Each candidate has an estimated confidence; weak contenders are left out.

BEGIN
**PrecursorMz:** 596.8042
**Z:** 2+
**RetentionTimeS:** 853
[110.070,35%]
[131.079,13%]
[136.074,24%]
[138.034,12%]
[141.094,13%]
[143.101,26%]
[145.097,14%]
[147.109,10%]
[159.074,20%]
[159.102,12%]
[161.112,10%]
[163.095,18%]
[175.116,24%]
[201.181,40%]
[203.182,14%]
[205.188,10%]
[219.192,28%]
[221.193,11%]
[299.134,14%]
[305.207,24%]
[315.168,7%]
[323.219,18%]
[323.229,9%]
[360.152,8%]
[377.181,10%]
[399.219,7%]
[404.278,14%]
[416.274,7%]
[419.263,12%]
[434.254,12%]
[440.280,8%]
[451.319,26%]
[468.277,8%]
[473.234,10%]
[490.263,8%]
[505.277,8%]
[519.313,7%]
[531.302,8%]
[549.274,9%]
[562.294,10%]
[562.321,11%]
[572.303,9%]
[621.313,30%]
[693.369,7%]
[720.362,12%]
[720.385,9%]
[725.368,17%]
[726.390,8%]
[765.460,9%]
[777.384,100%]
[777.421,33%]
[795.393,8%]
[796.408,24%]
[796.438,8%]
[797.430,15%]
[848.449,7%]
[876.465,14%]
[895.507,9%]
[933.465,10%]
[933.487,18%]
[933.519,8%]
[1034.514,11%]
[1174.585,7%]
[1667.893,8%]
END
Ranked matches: {"SATGVGVMLSDR": "secure, 99%"}
PTMs: none
Formula: C48H85N15O18S
Precursor mass error: +1.7 ppm
Intensity explained: 32%
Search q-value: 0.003
Measured neutral mass: 1191.594 Da
Stretches of unproven order: S1-A2, S10-D11
Explained peaks:
| m/z | ion |
|---|---|
| 131.079 | a2 |
| 159.074 | b2 |
| 175.116 | y1 |
| 299.134 | b4-H2O |
| 315.168 | internal TGVG |
| 360.152 | y3-NH3 |
| 377.181 | y3 |
| 473.234 | b6 |
| 490.263 | y4 |
| 572.303 | b7 |
| 621.313 | y5 |
| 720.362 | y6 |
| 777.384 | y7 |
| 876.465 | y8 |
| 933.487 | y9 |
| 1034.514 | y10 |

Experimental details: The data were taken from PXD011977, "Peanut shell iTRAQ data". The sample derives from Arachis hypogaea. Sample details: run type: fraction series; material: shell; extract: high-pH reversed-phase peptide fraction; itraq channels: mixed treatment conditions. Digestion was done with trypsin. Run on TripleTOF 5600.